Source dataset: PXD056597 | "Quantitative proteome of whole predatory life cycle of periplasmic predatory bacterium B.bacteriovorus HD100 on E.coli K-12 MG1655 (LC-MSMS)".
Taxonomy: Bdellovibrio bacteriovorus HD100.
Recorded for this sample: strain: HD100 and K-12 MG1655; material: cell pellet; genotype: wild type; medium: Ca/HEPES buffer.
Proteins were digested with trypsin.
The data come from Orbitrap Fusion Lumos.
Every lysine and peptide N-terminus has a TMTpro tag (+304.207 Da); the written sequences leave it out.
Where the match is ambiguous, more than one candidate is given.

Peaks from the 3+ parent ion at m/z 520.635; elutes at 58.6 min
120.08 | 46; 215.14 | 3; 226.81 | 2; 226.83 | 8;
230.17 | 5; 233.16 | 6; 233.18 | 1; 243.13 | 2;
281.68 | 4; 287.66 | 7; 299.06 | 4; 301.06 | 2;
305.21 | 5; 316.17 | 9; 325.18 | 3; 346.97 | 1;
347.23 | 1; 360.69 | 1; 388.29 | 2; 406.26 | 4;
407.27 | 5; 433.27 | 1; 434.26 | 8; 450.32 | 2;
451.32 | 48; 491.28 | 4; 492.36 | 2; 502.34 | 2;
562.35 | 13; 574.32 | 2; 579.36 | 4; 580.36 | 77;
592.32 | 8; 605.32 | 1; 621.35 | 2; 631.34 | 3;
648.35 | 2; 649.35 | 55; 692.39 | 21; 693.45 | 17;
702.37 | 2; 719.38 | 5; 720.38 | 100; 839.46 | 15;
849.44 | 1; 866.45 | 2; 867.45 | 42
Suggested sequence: EGTGAFIEK
Conf.: very strong
Alternatives: nothing close
Molecular formula: C58[13C]14H116N12[15N]4O21; Theoretical neutral mass: 1558.8852 Da; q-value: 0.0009; From protein: Uncharacterized protein (Bd1852, Q6MLZ9); Residues: 249-257; Organism: Bdellovibrio bacteriovorus; Order taken from the database: none
Ions assigned:
120.08 | 46 imm. F; 215.14 | 3 int IE-CO; 226.81 | 2 ?; 226.83 | 8 ?;
230.17 | 5 ?; 233.16 | 6 ?; 233.18 | 1 ?; 243.13 | 2 int IE;
281.68 | 4 y2-H2O^2; 287.66 | 7 ?; 299.06 | 4 ?; 301.06 | 2 ?;
305.21 | 5 whole tag; 316.17 | 9 ?; 325.18 | 3 ?; 346.97 | 1 ?;
347.23 | 1 y3^2; 360.69 | 1 ?; 388.29 | 2 ?; 406.26 | 4 a1;
407.27 | 5 ?; 433.27 | 1 ?; 434.26 | 8 b1; 450.32 | 2 ?;
451.32 | 48 y1; 491.28 | 4 b2; 492.36 | 2 ?; 502.34 | 2 ?;
562.35 | 13 y2-H2O; 574.32 | 2 b3-H2O; 579.36 | 4 ?; 580.36 | 77 y2;
592.32 | 8 b3; 605.32 | 1 ?; 621.35 | 2 a4; 631.34 | 3 b4-H2O;
648.35 | 2 ?; 649.35 | 55 b4; 692.39 | 21 a5; 693.45 | 17 y3;
702.37 | 2 b5-H2O; 719.38 | 5 ?; 720.38 | 100 b5; 839.46 | 15 a6;
849.44 | 1 b6-H2O; 866.45 | 2 ?; 867.45 | 42 b6